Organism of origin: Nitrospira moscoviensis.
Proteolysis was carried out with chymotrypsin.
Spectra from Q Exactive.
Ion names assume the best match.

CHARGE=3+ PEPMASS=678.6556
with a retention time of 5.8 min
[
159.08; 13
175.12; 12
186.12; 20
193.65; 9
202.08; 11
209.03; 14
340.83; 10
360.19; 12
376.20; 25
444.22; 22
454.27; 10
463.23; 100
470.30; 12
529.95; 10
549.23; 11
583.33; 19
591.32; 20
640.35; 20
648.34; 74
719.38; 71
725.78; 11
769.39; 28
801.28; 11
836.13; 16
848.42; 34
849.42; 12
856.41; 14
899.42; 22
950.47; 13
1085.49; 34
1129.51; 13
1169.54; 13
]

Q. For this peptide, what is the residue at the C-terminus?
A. Arginine (R).

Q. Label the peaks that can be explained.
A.
- y4, 463.23
- y6, 648.34
- y7, 719.38
- y8, 848.42
- b10, 1085.49
- b7, 769.39
- y3, 376.20
- b4, 444.22
- b6, 640.35
- GK internal, 186.12
- y5, 591.32
- b8, 856.41
- a2, 159.08
- y1, 175.12
- y7^2, 360.19
- SN internal, 202.08
- TRPV internal, 454.27

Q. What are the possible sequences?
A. ADTRPVESNDTEAGKSSNR
ID confidence: very high

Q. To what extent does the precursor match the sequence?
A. Theoretical m/z 678.6543; mass error +2.0 ppm.

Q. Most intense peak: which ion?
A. The signal at m/z 463.23 is annotated y4: the last 4 residues (SSNR), charge 1+.